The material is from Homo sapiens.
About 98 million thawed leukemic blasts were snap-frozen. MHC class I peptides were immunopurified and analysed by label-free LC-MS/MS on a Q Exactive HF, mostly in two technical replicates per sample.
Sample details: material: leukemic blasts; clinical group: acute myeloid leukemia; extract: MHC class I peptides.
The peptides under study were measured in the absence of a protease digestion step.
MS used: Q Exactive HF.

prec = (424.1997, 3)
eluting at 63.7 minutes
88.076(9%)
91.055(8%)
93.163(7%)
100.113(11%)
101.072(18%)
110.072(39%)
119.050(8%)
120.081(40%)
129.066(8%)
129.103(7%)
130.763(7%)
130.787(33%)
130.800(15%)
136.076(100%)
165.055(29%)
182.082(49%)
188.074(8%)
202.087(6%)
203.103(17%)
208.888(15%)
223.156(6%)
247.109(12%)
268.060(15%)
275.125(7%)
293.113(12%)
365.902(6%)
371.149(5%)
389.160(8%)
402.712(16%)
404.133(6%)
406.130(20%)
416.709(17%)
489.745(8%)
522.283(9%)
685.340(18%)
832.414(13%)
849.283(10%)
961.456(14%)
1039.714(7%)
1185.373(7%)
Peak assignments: 182.082 y1 +Y; 522.283 b4; 685.340 b5 +Y; 832.414 b6 +F; 416.709 b6^2; 961.456 b7 +E; 293.113 y2-NH3; 223.156 a2; 101.072 imm Q; 110.072 imm H; 120.081 imm F; 136.076 imm Y
First choice: HLRDYFEQY
Confidence: 0.99
Modifications: none | Molecular formula: C59H79N15O17 | Monoisotopic mass: 1269.5778 Da | Mass error: -0.4 ppm | Intensity explained: 51% | Backbone bonds with an ion: 5 of 8 | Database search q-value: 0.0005 | Order not fixed by the main ion series: H1-D4